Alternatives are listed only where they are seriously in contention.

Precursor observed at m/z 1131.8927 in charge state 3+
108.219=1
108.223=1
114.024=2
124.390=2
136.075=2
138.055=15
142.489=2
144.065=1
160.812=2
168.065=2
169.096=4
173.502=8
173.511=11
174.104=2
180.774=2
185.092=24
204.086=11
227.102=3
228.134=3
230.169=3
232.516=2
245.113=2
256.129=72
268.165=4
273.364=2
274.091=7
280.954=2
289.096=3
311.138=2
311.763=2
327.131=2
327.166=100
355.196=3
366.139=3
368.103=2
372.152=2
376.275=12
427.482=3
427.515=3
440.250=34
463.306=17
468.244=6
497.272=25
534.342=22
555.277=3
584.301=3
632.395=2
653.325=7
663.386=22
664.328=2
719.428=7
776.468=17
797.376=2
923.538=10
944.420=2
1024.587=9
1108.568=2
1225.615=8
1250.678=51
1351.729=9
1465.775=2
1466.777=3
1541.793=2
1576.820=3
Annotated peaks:
376.28 → y1
463.31 → y2
534.34 → y3
663.39 → y4
776.47 → y5
923.54 → y6
1024.59 → y7
1250.68 → y9
1351.73 → y10
1465.78 → y11
185.09 → b2
256.13 → b3
327.17 → b4
440.25 → b5
497.27 → b6
584.30 → b7
653.33 → b8-H2O
797.38 → b10-H2O
228.13 → a3
169.10 → internal-PA
227.10 → internal-PE
268.17 → internal-PAV
289.10 → internal-C[Carbamidomethyl]Q
355.20 → internal-SPAV
468.24 → internal-PAVAE
230.17 → whole tag
1466.78 → y11 isotope
Putative IDs:
- [Acetyl]-AAAALGSSSGSASPAVAELC[Carbamidomethyl]QNTPETFLEASK[TMT6plex], 99%
Chemical formula: C141[13C]4H234N37[15N]O53S
Matched intensity: 78%
Backbone bonds with an ion: 16 of 31
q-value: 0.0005
Protein match: Peptide-N(4)-(N-acetyl-beta-glucosaminyl)asparagine amidase (NGLY1, Q96IV0)
Position in protein: 2-33
Order not shown by the fragments: A1-A2, S8-Q21, P24-E25

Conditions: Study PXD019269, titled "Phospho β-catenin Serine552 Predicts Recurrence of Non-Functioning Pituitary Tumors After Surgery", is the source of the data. The sample was obtained from Homo sapiens. Experimental condition: material: pituitary tumour tissue; clinical group: non-functioning pituitary tumour; extract: TiO2 phosphopeptide enrichment; tmt channels: non-invasive/non-recurrent (126), invasive (127, 129), recurrent (130); fraction: bRPLC fraction 12. Protein digestion was performed with trypsin. Fragmentation by HCD; spectra measured on LTQ Orbitrap.